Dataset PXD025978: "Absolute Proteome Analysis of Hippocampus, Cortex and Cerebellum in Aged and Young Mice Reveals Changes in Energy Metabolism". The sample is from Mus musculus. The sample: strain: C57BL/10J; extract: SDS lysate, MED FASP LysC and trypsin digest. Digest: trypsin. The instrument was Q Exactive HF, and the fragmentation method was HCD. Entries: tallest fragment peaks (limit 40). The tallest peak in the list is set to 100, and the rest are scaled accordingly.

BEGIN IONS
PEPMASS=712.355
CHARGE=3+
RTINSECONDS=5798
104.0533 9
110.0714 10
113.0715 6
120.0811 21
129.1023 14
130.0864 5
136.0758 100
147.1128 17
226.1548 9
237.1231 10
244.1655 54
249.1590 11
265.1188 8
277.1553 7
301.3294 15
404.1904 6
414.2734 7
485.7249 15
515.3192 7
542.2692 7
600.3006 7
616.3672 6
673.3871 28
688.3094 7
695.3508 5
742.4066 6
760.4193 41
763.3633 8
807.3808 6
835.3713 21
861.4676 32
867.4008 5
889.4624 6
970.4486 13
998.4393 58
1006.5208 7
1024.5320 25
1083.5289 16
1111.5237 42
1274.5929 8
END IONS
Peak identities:
147.1128,y1 +K
244.1655,y2 +P
414.2734,y4 +GL
515.3192,y5 +T
616.3672,y6 +T
673.3871,y7 +G
760.4193,y8 +S
861.4676,y9 +T
1024.5320,y10 +Y
688.3094,b6
835.3713,b7 +F
998.4393,b8 +Y
1111.5237,b9 +I
1274.5929,b10 +Y
129.1023,y1-H2O
130.0864,y1-NH3
226.1548,y2-H2O
249.1590,y5-H2O 2+
742.4066,y8-H2O
1006.5208,y10-H2O
807.3808,a7
970.4486,a8
1083.5289,a9
237.1231,int YT-CO
265.1188,int YT
277.1553,int YI
104.0533,Imm-M
120.0811,Imm-F
136.0758,Imm-Y
Putative peptide: GMDDRLFYIYTSGTTGLPK
Confidence in the match: firm
Theoretical neutral mass: 2134.0405 Da | Cleavages seen: 12 of 18 | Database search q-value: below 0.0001 | From protein: Long-chain fatty acid transport protein 1 (Slc27a1, Q60714) | Residues: 239-257 | Taxon: Mus musculus | Precursor neutral mass: 2134.043 Da